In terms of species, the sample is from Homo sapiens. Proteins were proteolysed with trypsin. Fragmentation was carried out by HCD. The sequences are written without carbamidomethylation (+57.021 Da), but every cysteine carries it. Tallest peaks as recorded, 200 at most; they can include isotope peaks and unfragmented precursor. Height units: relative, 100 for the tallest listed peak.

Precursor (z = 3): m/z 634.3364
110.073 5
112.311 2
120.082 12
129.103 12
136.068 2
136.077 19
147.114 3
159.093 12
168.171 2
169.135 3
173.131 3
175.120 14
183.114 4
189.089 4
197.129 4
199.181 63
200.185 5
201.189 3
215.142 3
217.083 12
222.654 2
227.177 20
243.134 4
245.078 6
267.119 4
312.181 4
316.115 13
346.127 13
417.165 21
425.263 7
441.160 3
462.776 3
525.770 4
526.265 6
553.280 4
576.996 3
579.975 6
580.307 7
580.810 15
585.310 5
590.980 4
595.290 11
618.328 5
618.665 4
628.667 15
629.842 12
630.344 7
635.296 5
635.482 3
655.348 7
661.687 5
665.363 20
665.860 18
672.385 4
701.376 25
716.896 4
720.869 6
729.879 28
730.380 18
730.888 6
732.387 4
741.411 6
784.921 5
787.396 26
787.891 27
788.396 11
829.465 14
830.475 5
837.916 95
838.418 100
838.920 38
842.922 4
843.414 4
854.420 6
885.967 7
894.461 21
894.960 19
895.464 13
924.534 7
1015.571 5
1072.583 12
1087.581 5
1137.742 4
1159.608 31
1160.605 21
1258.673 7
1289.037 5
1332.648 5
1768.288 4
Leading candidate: ILTDEAVSGWKFEIHR
Match probability: 99%
Calculated mass: 1899.9843 Da | Precursor error: +1.6 ppm | Explained intensity: 77% | Protein match: Ubiquitin carboxyl-terminal hydrolase 9X (USP9X, Q93008) | Taxon: Homo sapiens | Neutral mass: 1899.987 Da
Annotation:
110.073	imm. H
120.082	imm. F
159.093	imm. W
175.120	y1
189.089	int(TD-CO)
197.129	int(LT-H2O)
199.181	a2
200.185	a2 M+1
215.142	int(LT)
217.083	int(TD)
227.177	b2
243.134	int(EI)
245.078	int(DE)
312.181	y2
316.115	int(DEA)
346.127	int(TDE)
417.165	int(TDEA)
425.263	y3
628.667	p-NH3 3+
629.842	y10 2+
630.344	y10 2+ M+1
665.363	y11 2+
665.860	y11 2+ M+1
701.376	y5
720.869	y12-H2O 2+
729.879	y12 2+
730.380	y12 2+ M+1
730.888	y12 2+ M+2
787.396	y13 2+
787.891	y13 2+ M+1
788.396	y13 2+ M+2
829.465	y6
830.475	y6 M+1
837.916	y14 2+
838.418	y14 2+ M+1
838.920	y14 2+ M+2
894.461	y15 2+
894.960	y15 2+ M+1
895.464	y15 2+ M+2
1072.583	y8
1159.608	y9
1160.605	y9 M+1
1258.673	y10